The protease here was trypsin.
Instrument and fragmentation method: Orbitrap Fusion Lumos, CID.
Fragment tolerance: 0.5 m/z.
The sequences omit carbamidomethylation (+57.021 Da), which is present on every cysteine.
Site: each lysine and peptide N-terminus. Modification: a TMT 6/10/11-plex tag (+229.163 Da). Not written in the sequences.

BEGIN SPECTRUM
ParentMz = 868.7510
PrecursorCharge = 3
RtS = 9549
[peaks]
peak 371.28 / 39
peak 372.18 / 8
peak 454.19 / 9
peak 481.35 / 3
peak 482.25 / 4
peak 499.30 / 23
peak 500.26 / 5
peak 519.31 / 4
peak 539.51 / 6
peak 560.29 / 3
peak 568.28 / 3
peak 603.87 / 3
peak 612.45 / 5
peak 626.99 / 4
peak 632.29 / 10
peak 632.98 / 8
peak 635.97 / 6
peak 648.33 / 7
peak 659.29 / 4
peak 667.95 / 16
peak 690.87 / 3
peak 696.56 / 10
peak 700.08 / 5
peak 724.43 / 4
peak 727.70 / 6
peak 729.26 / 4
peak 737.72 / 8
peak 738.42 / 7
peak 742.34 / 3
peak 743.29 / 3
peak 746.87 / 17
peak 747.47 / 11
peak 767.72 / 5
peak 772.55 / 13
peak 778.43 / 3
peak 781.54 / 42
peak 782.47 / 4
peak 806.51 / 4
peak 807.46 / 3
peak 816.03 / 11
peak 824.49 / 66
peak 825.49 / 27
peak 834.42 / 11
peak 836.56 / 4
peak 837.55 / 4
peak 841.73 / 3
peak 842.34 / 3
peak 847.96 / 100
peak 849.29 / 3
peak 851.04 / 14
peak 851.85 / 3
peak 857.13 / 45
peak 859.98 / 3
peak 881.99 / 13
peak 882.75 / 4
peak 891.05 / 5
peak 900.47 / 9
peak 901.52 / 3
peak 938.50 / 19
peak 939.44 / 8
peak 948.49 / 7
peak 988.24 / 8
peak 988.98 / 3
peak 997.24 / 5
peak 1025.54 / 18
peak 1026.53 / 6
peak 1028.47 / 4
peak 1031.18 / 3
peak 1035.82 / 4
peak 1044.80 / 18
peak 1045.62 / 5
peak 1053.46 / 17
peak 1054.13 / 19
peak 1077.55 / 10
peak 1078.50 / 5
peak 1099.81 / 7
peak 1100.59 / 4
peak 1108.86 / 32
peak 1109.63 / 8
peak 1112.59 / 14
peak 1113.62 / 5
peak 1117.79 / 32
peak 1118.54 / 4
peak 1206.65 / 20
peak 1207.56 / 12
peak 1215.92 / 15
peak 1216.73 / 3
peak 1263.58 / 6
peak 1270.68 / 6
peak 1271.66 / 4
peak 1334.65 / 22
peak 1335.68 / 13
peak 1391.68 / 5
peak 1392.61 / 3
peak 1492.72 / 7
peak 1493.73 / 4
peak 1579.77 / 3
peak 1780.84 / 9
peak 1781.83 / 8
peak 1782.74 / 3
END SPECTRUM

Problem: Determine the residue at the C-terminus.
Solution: Arginine, R.

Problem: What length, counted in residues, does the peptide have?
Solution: A total of 22 residues.

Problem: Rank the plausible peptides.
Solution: AAFEWNEEGAGTSSNPDLQPVR (confidence 99%)

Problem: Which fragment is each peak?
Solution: 371.28 y3; 481.35 y4-H2O; 482.25 y4-NH3; 499.30 y4; 500.26 y4+i; 519.31 b3; 612.45 y5; 632.29 b9^2; 635.97 y12^2; 648.33 b4; 667.95 b10^2; 696.56 b11^2; 700.08 y14^2; 746.87 b12^2; 781.54 b13-H2O^2; 824.49 y7; 825.49 y7+i; 834.42 b5; 881.99 b15-H2O^2; 891.05 b15^2; 938.50 y8; 948.49 b6; 988.24 b17-H2O^2; 1025.54 y9; 1026.53 y9+i; 1053.46 b18^2; 1077.55 b7; 1078.50 b7+i; 1108.86 b19-H2O^2; 1112.59 y10; 1113.62 y10+i; 1117.79 b19^2; 1206.65 b8 or b21-H2O^2; 1215.92 b21^2; 1263.58 b9; 1270.68 y12; 1271.66 y12+i; 1334.65 b10; 1335.68 b10+i; 1391.68 b11; 1392.61 b11+i; 1492.72 b12; 1493.73 b12+i; 1579.77 b13; 1780.84 b15; 1781.83 b15+i

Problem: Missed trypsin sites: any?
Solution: There are none.

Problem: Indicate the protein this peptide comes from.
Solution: Alpha-2 antiplasmin (Serpinf1, Q68G45), residues 360 to 381.

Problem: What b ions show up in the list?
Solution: b3, b4, b5, b6, b7, b9, b10, b11, b12, b13, b15, b18, b19 and b21.

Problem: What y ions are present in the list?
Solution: y3, y4, y5, y7, y8, y9, y10, y12 and y14.